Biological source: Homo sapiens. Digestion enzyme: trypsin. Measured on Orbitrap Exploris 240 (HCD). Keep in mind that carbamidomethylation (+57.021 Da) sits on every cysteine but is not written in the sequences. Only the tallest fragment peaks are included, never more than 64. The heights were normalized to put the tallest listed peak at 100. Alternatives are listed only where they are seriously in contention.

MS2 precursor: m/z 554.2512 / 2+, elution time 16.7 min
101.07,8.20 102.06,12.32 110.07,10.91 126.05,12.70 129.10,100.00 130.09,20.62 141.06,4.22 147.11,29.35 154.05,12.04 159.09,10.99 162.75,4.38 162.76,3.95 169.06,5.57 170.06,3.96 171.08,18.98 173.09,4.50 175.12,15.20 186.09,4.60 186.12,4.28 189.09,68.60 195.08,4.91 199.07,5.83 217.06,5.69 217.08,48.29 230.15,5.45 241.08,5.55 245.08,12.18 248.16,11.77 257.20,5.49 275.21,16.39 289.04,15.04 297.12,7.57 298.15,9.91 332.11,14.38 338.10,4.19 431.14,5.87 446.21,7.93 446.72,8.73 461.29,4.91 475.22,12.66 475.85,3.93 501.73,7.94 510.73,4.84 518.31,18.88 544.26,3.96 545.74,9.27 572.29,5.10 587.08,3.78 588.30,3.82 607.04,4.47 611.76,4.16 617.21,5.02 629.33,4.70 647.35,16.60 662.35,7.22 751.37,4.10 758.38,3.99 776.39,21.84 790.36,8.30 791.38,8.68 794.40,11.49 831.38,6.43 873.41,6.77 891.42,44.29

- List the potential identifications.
  1. SEDEEGWKK [0.99]

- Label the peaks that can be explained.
  immonium E 102.06 | y(1)-18 129.10 | y(1)-17 130.09 | y(1) 147.11 | immonium W 159.09 | a(2) 189.09 | b(2)-18 199.07 | b(2) 217.08 | internal ED 245.08 | y(2)-18 257.20 | y(2) 275.21 | b(3) 332.11 | internal DEEG 431.14 | y(7)^2+ 446.21 | y(7)^2+ M+1 446.72 | y(3) 461.29 | y(8)-18^2+ 501.73 | y(8)^2+ 510.73 | y(4) 518.31 | precursor-17^2+ 545.74 | y(5) 647.35 | y(6)-18 758.38 | y(6) 776.39 | y(7)-18 873.41 | y(7) 891.42

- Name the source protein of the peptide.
  Gem-associated protein 2 (GEMIN2, O14893), residues 138 to 146.

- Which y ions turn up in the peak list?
  y1, y2, y3, y4, y5, y6, y7 and y8.